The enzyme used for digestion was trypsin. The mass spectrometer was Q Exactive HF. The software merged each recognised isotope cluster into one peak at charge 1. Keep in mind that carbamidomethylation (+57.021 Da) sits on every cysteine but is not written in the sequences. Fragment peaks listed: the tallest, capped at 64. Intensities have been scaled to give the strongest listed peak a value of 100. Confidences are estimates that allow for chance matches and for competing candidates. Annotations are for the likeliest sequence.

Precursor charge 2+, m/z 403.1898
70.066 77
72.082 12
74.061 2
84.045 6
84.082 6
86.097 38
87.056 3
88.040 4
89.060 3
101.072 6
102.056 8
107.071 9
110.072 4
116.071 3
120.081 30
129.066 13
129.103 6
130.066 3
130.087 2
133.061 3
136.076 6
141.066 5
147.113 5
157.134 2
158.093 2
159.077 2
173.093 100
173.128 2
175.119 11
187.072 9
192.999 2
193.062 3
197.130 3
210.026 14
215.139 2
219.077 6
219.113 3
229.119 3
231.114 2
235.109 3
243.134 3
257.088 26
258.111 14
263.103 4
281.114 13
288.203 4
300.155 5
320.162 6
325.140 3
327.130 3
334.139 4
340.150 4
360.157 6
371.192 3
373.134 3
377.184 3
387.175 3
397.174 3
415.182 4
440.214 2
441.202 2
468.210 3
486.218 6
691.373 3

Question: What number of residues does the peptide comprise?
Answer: Peptide length = 8 residues.

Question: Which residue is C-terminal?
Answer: G (glycine).

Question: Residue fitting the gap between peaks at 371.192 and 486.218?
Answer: The spacing of 115.026 matches aspartate (D), whose residue mass is 115.027.

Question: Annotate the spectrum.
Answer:
70.066 Imm-P
84.045 Imm-E-18
86.097 Imm-L/I
88.040 Imm-D
101.072 a2
102.056 Imm-E
120.081 Imm-F
129.066 b2
159.077 int GE-28
173.093 y2
187.072 int GE
215.139 int EL-28
229.119 int LD
235.109 int DF-28
243.134 int EL
258.111 b3
263.103 int DF
300.155 int GEL
320.162 y3
360.157 int DFP
371.192 b4
415.182 int GELD
468.210 b5-18
486.218 b5

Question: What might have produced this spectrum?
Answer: AGELDFPG (0.95)

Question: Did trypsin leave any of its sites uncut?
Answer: No missed sites.

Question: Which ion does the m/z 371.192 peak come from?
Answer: The annotation at m/z 371.192 is b4, which stands for the first 4 residues (AGEL), charge 1+.

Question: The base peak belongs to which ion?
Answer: At m/z 173.093 the ion is y2, which denotes the last 2 residues (PG), charge 1+.

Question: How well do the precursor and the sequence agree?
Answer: m/z (calc) = 403.1900; error = -0.4 ppm.